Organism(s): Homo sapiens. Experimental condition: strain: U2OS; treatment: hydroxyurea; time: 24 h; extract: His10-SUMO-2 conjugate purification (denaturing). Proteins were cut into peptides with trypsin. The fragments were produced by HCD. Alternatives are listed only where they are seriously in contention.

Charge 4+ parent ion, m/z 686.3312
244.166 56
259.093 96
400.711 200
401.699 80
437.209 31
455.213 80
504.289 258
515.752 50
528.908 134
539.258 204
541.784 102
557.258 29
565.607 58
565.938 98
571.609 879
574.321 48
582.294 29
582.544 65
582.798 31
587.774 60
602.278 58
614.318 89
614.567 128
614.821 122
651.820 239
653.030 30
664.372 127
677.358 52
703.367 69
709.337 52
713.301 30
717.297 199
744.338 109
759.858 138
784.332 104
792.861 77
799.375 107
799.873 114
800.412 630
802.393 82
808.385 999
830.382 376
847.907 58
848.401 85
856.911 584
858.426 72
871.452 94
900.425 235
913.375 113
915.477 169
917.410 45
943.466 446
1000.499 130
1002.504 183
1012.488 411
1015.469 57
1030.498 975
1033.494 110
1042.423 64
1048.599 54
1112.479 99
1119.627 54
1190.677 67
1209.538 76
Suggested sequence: DAQMRDLLSPPTDNRPGQMDNRSK, 0.90
Molecular formula: C110H184N38O40S2; Monoisotopic mass: 2741.2973 Da; Precursor error: -0.6 ppm; Share of listed intensity explained: 64%; Bonds covered: 9 of 23; Source protein: Lysine-specific demethylase 2B (KDM2B, Q8NHM5); Taxon: Homo sapiens; Stretches of unproven order: D1-D6, N14-D20, N21-K24
Peak assignments:
244.166 56 unassigned
259.093 96 unassigned
400.711 200 unassigned
401.699 80 unassigned
437.209 31 unassigned
455.213 80 unassigned
504.289 258 y4
515.752 50 b9++
528.908 134 unassigned
539.258 204 y14+++
541.784 102 unassigned
557.258 29 unassigned
565.607 58 unassigned
565.938 98 unassigned
571.609 879 y15+++
574.321 48 unassigned
582.294 29 unassigned
582.544 65 unassigned
582.798 31 unassigned
587.774 60 unassigned
602.278 58 unassigned
614.318 89 unassigned
614.567 128 unassigned
614.821 122 unassigned
651.820 239 y11++
653.030 30 unassigned
664.372 127 unassigned
677.358 52 unassigned
703.367 69 unassigned
709.337 52 y12++
713.301 30 unassigned
717.297 199 b6
744.338 109 unassigned
759.858 138 y13++
784.332 104 unassigned
792.861 77 unassigned
799.375 107 y14-H2O++
799.873 114 y14-NH3++
800.412 630 unassigned
802.393 82 a7
808.385 999 y14++
830.382 376 b7
847.907 58 y15-H2O++
848.401 85 y15-NH3++
856.911 584 y15++
858.426 72 unassigned
871.452 94 unassigned
900.425 235 y16++
913.375 113 unassigned
915.477 169 a8
917.410 45 unassigned
943.466 446 b8
1000.499 130 unassigned
1002.504 183 a9
1012.488 411 b9-H2O
1015.469 57 y9-NH3
1030.498 975 b9
1033.494 110 unassigned
1042.423 64 unassigned
1048.599 54 unassigned
1112.479 99 unassigned
1119.627 54 unassigned
1190.677 67 unassigned
1209.538 76 unassigned